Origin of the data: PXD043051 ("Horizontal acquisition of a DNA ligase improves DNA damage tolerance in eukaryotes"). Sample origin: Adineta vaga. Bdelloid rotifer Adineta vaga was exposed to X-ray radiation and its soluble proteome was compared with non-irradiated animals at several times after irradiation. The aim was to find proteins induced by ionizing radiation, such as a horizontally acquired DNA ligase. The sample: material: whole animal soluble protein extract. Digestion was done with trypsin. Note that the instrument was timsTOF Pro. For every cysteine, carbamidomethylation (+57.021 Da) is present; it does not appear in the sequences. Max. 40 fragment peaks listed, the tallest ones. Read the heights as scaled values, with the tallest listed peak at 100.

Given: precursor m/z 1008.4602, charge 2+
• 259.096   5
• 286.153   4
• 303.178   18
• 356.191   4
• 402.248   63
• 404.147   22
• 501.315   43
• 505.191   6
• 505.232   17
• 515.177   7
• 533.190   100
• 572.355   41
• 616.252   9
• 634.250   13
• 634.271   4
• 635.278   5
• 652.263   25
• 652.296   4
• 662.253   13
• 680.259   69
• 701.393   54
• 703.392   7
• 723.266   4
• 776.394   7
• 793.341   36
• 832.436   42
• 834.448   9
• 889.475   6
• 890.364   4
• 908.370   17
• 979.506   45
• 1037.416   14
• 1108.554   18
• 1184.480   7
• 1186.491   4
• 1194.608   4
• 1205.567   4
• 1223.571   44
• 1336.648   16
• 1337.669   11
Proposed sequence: (pyro)-EYEEFLDEFMEAVVQR - leaning, 75% or something else - doubtful, 25%
Observed mass: 2014.906 Da
Labelled peaks:
• 259.096   5 "?"
• 286.153   4 "y2-NH3"
• 303.178   18 "y2"
• 356.191   4 "?"
• 402.248   63 "y3"
• 404.147   22 "b3"
• 501.315   43 "y4"
• 505.191   6 "a4"
• 505.232   17 "int. EFLD"
• 515.177   7 "b4-H2O"
• 533.190   100 "b4"
• 572.355   41 "y5"
• 616.252   9 "?"
• 634.250   13 "?"
• 634.271   4 "?"
• 635.278   5 "?"
• 652.263   25 "a5"
• 652.296   4 "?"
• 662.253   13 "b5-H2O"
• 680.259   69 "b5"
• 701.393   54 "y6"
• 703.392   7 "?"
• 723.266   4 "?"
• 776.394   7 "?"
• 793.341   36 "b6"
• 832.436   42 "y7"
• 834.448   9 "?"
• 889.475   6 "?"
• 890.364   4 "b7-H2O"
• 908.370   17 "b7"
• 979.506   45 "y8"
• 1037.416   14 "b8"
• 1108.554   18 "y9"
• 1184.480   7 "b9"
• 1186.491   4 "?"
• 1194.608   4 "?"
• 1205.567   4 "y10-H2O"
• 1223.571   44 "y10"
• 1336.648   16 "y11"
• 1337.669   11 "?"